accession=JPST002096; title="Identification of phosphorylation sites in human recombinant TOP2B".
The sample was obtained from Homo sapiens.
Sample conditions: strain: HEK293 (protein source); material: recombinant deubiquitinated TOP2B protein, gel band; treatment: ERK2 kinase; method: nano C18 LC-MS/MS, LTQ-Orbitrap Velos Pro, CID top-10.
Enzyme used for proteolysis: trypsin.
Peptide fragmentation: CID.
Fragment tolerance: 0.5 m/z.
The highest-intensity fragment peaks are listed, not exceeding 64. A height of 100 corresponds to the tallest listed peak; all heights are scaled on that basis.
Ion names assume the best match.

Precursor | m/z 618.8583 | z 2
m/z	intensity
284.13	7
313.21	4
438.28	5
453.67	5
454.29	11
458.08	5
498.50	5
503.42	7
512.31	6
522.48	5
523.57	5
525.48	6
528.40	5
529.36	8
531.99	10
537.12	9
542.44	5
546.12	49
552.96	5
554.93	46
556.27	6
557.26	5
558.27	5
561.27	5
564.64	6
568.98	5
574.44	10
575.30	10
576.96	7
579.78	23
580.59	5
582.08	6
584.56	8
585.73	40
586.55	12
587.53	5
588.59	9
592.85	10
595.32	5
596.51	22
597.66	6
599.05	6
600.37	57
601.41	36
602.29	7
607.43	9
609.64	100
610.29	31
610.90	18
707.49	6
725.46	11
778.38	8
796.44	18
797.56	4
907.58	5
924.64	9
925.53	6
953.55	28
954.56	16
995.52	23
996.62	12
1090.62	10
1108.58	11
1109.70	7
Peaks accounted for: y2 +HK at 284.13, y4 +GL at 454.29, y6 +AA at 596.51, y7 +E at 725.46, y8 +A at 796.44, y9 +Q at 924.64, y10 +A at 995.52, y11 +L at 1108.58, y11++ at 554.93, b3 +KLA at 313.21, b5 +QA at 512.31, b10 at 953.55, b11 +H at 1090.62, y7-H2O at 707.49, y8-H2O at 778.38, b11++ or y11-H2O++ at 546.12, prec-H2O++ at 609.64, y6 isotope at 597.66, y8 isotope at 797.56, b10 isotope at 954.56, y10 isotope at 996.62, y11 isotope at 1109.70
Proposed peptides:
* KLAQAEAAGLHK, very strong
Modified residues: none
Elemental formula: C54H93N17O16
Calculated monoisotopic mass: 1235.6986 Da
Error: +2.8 ppm
Intensity explained: 49%
Bond coverage: 9 of 11
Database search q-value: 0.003
Protein match: DNA topoisomerase 2-beta (TOP2B, Q02880)
Position in protein: 997-1008
Protein's organism: Homo sapiens
Peptide ends: one end was not made by the enzyme